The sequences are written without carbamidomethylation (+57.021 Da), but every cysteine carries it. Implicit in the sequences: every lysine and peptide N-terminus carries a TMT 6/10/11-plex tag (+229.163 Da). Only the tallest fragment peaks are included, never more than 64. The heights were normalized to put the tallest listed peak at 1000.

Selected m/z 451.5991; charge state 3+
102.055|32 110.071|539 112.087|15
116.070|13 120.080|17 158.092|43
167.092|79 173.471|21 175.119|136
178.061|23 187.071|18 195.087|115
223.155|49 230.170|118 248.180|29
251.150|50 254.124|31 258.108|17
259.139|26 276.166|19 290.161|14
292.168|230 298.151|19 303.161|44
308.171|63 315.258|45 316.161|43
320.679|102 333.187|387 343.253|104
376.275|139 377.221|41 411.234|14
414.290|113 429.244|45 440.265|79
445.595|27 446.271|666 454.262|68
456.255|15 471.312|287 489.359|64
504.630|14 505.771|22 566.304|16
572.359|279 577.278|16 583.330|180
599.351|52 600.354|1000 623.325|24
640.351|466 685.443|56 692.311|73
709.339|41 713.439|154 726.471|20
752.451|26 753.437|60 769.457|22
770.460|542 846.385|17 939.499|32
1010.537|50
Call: LAGEIGHLGTR - very strong, 99%
Modified residues: only the fixed ones | Calculated monoisotopic mass: 1351.7775 Da | Mass error: -1.5 ppm | Backbone bonds with an ion: 10 of 10 | Protein match: SNAP receptor-like protein (CTHT_0015850, G0S236) | Protein's organism: Chaetomium thermophilum | Residues the ladder does not order: none
Ions assigned:
- imm E, 102.055
- imm H, 110.071
- imm R-NH3, 112.087
- y1-NH3, 158.092
- internal GH-CO, 167.092
- y1, 175.119
- internal GE, 187.071
- internal GH, 195.087
- internal HL-CO, 223.155
- tag ion, 230.170
- internal HL, 251.150
- internal AGE, 258.108
- y2-NH3, 259.139
- y2, 276.166
- y5++, 292.168
- internal IGH, 308.171
- a1, 315.258
- y3-NH3, 316.161
- y6++, 320.679
- y3, 333.187
- b1, 343.253
- y7++, 377.221
- b2, 414.290
- y4-NH3, 429.244
- parent-H2O+++, 445.595
- y4, 446.271
- b7++, 454.262
- b3, 471.312
- y10++, 505.771
- y5-NH3, 566.304
- a4, 572.359
- y5, 583.330
- b4, 600.354
- y6-NH3, 623.325
- y6, 640.351
- a5, 685.443
- b5, 713.439
- b6-H2O, 752.451
- y7, 753.437
- b6, 770.460
- y9, 939.499
- y10, 1010.537

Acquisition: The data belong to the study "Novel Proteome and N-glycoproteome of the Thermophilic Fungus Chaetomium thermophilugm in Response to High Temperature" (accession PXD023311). Sampled organism(s): Thermochaetoides thermophila. Conditions of this sample: strain: CGMCC 3.17990; material: mycelium; medium: CCM medium; time: 3 days growth; temperature: 30, 50 and 55 °C mixed in one TMT set; fraction: 11. Protease used: trypsin. Acquisition details: instrument Q Exactive Plus, fragmentation HCD.